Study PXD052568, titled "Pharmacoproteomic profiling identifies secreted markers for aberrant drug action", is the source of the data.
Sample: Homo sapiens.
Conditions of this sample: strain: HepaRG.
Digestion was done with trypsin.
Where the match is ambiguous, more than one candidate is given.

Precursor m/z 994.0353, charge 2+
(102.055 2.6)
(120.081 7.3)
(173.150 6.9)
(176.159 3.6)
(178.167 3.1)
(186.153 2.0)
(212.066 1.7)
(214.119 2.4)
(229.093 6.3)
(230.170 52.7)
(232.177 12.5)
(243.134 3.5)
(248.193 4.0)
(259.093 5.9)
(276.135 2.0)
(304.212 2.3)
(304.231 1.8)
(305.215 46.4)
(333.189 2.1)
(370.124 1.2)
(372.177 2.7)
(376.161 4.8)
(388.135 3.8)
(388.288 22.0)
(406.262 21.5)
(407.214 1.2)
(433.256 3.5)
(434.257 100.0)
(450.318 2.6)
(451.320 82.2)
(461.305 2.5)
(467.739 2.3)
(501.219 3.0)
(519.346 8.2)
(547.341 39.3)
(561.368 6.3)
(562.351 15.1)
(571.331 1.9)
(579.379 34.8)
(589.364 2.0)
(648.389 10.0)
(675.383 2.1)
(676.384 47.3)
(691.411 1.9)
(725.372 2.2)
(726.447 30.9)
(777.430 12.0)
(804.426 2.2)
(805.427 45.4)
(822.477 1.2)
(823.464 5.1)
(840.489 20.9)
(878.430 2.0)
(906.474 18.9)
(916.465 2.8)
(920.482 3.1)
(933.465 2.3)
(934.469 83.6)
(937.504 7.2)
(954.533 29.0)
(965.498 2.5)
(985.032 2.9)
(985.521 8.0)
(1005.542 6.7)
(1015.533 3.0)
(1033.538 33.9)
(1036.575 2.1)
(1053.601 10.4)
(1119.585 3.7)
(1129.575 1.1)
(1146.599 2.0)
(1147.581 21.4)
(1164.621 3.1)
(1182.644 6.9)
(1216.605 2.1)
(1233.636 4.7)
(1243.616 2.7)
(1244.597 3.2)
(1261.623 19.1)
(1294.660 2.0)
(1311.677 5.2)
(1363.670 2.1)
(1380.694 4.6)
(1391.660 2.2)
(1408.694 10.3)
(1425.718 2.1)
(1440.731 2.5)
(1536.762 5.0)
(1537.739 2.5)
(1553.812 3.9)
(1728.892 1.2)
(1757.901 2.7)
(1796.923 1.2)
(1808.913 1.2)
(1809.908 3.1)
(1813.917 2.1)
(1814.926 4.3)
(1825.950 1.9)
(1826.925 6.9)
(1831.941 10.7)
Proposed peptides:
* (tmtpro)-ELEEEVNNFQK(tmtpro) 99%
Error: +0.3 ppm
Bonds covered: 10 of 10
Taxon: Homo sapiens
Neutral mass: 1986.056 Da
Peak assignments:
m/z 451.320: y1
m/z 579.379: y2
m/z 726.447: y3
m/z 840.489: y4
m/z 954.533: y5
m/z 1053.601: y6
m/z 1182.644: y7
m/z 1311.677: y8
m/z 1440.731: y9
m/z 1553.812: y10
m/z 434.257: b1
m/z 547.341: b2
m/z 676.384: b3
m/z 805.427: b4
m/z 934.469: b5
m/z 1033.538: b6
m/z 1147.581: b7
m/z 1261.623: b8
m/z 1408.694: b9
m/z 1536.762: b10
m/z 561.368: y2-H2O
m/z 562.351: y2-NH3
m/z 822.477: y4-H2O
m/z 823.464: y4-NH3
m/z 937.504: y5-NH3
m/z 1036.575: y6-NH3
m/z 1294.660: y8-NH3
m/z 916.465: b5-H2O
m/z 1015.533: b6-H2O
m/z 1129.575: b7-H2O
m/z 1243.616: b8-H2O
m/z 1244.597: b8-NH3
m/z 1391.660: b9-NH3
m/z 406.262: a1
m/z 519.346: a2
m/z 648.389: a3
m/z 777.430: a4
m/z 906.474: a5
m/z 1005.542: a6
m/z 1119.585: a7
m/z 1233.636: a8
m/z 1380.694: a9
m/z 985.032: prec-H2O++
m/z 985.521: prec-NH3++
m/z 214.119: int(VN)
m/z 229.093: int(NN)
m/z 243.134: int(LE)
m/z 259.093: int(EE)
m/z 276.135: int(FQ)
m/z 370.124: int(EEE-H2O)
m/z 372.177: int(LEE)
m/z 376.161: int(NNF)
m/z 388.135: int(EEE)
m/z 501.219: int(LEEE)
m/z 102.055: imm(E)
m/z 120.081: imm(F)
m/z 305.215: intact tag